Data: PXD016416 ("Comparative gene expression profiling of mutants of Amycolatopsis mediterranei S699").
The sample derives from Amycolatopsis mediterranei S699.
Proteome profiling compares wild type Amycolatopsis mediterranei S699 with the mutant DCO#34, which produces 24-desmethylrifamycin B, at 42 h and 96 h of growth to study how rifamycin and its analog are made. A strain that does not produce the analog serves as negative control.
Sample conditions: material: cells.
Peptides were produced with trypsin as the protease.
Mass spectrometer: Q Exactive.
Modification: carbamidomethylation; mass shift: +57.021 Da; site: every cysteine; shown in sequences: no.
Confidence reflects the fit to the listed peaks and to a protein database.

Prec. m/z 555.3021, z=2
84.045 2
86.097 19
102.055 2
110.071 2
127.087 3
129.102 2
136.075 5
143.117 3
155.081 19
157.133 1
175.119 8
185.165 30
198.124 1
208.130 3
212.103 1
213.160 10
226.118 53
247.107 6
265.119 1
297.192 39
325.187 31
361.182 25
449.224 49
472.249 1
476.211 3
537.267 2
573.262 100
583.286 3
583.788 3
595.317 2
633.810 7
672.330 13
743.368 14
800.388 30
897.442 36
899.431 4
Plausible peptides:
1. VLPGAVPDGER, probability 0.99
Modifications: none; Molecular formula: C48H80N14O16; Intensity explained: 84%; Species: Amycolatopsis mediterranei
Peak identities:
84.045 2 immonium E-H2O
86.097 19 immonium L/I
102.055 2 immonium E
110.071 2 ?
127.087 3 PG-CO internal
129.102 2 ?
136.075 5 ?
143.117 3 ?
155.081 19 PG internal
157.133 1 ?
175.119 8 y1
185.165 30 a2
198.124 1 ?
208.130 3 ?
212.103 1 ?
213.160 10 b2
226.118 53 PGA internal
247.107 6 ?
265.119 1 ?
297.192 39 ?
325.187 31 PGAV internal
361.182 25 y3
449.224 49 y9^2+
472.249 1 ?
476.211 3 y4
537.267 2 PGAVPD internal
573.262 100 y5
583.286 3 ?
583.788 3 ?
595.317 2 ?
633.810 7 ?
672.330 13 y6
743.368 14 y7
800.388 30 y8
897.442 36 y9
899.431 4 ?